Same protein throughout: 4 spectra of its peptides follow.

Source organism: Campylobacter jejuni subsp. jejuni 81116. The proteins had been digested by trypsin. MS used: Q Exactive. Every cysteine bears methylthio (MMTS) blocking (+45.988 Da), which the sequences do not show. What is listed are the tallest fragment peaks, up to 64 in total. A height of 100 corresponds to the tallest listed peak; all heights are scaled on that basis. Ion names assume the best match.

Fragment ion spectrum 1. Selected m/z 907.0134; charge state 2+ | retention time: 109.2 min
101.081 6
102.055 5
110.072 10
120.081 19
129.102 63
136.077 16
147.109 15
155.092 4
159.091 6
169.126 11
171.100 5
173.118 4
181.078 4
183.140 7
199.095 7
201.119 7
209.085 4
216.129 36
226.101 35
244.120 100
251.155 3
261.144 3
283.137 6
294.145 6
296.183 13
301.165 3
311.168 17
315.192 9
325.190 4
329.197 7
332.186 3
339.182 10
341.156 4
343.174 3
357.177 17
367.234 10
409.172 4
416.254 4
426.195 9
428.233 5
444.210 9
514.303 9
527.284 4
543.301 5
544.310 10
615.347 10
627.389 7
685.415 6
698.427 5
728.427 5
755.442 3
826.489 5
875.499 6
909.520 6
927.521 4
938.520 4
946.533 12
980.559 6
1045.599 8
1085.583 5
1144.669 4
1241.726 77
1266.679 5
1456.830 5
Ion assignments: 102.055 -> a1; 120.081 -> Imm-F; 129.102 -> y1-H2O; 357.177 -> b3; 367.234 -> int PVVA; 416.254 -> y4; 426.195 -> b4-H2O; 444.210 -> b4; 514.303 -> y11-H2O++; 527.284 -> y6-NH3; 543.301 -> b10++; 544.310 -> y6; 615.347 -> y7; 627.389 -> int PVVAFI; 685.415 -> y14++; 728.427 -> y8; 875.499 -> y9; 938.520 -> b9; 946.533 -> y10; 1045.599 -> y11; 1085.583 -> b10; 1144.669 -> y12; 1241.726 -> y13; 1456.830 -> y15
Peptide: ENISKPVVAFIAGATAPK
How sure: 0.99

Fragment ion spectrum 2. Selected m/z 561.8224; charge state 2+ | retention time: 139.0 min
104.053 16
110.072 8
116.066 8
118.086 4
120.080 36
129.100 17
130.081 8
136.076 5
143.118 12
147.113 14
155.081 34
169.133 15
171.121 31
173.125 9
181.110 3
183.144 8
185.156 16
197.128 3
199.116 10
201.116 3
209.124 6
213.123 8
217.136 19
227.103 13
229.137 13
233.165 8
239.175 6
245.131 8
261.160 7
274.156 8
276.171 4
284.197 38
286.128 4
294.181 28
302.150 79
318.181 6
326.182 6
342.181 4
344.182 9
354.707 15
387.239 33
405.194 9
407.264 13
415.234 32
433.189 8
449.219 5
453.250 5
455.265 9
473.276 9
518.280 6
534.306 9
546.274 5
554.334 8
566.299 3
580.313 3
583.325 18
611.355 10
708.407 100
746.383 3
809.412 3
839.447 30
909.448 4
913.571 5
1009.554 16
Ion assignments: 104.053 -> Imm-M; 120.080 -> Imm-F; 143.118 -> a2; 147.113 -> y1; 155.081 -> int PG; 217.136 -> int IM-CO; 233.165 -> int FI-CO; 245.131 -> int IM; 261.160 -> int FI; 276.171 -> y2-H2O; 284.197 -> b3; 294.181 -> y2; 302.150 -> int PGF; 318.181 -> int GFI; 354.707 -> y6++; 387.239 -> a4; 407.264 -> y3; 415.234 -> b4; 433.189 -> int MPGF; 554.334 -> y4; 611.355 -> y5; 708.407 -> y6; 839.447 -> y7; 1009.554 -> y9
Peptide: LGIMPGFIFK
How sure: 0.99

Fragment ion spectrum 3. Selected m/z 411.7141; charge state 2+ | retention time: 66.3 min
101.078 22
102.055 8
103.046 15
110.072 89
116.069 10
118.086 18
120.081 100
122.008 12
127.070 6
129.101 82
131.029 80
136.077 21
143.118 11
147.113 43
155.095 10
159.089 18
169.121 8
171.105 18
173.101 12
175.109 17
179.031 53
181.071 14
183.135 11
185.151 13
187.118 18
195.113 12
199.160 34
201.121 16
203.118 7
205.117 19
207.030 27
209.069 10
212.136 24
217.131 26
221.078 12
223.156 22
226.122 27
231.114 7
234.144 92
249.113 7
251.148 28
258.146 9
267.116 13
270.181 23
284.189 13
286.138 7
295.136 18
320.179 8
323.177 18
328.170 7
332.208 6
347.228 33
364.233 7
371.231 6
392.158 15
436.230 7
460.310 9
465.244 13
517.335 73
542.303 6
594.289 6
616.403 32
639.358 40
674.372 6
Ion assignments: 129.101 -> y1-H2O; 147.113 -> y1; 179.031 -> a2; 207.030 -> b2; 234.144 -> y2; 270.181 -> int VGL; 347.228 -> y3; 371.231 -> int GLIS; 460.310 -> y4; 517.335 -> y5; 616.403 -> y6
Peptide: GCVGLISK
How sure: 0.99

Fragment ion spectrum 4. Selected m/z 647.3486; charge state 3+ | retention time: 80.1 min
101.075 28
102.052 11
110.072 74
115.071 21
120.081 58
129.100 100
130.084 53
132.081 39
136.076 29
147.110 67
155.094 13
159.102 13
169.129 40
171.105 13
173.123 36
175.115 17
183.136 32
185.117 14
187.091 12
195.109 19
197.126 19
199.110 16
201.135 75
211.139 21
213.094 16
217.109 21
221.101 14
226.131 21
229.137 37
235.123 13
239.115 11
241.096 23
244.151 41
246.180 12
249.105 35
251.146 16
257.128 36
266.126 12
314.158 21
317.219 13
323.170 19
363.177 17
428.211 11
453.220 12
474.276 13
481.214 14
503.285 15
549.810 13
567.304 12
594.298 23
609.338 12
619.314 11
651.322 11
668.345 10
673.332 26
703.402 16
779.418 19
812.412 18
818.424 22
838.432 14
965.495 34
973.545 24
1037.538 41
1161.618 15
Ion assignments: 110.072 -> Imm-H; 120.081 -> Imm-F; 130.084 -> y1-NH3; 147.110 -> y1; 246.180 -> y2; 317.219 -> y3; 453.220 -> a5; 481.214 -> b5; 503.285 -> y5; 594.298 -> b6; 619.314 -> b12++; 651.322 -> b7; 703.402 -> y7; 779.418 -> b8; 812.412 -> b16++; 818.424 -> y8; 965.495 -> y9; 1161.618 -> y11
Peptide: GGQTHLGKPVFDTVADAVK
How sure: 0.99

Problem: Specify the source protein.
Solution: Succinate--CoA ligase [ADP-forming] subunit alpha (sucD, A0A5T1CZ84).

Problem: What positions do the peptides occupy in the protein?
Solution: GGQTHLGKPVFDTVADAVK (44-62), LGIMPGFIFK (135-144), GCVGLISK (146-153), ENISKPVVAFIAGATAPK (224-241).

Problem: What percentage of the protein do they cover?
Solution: Coverage 19% (55/289 residues).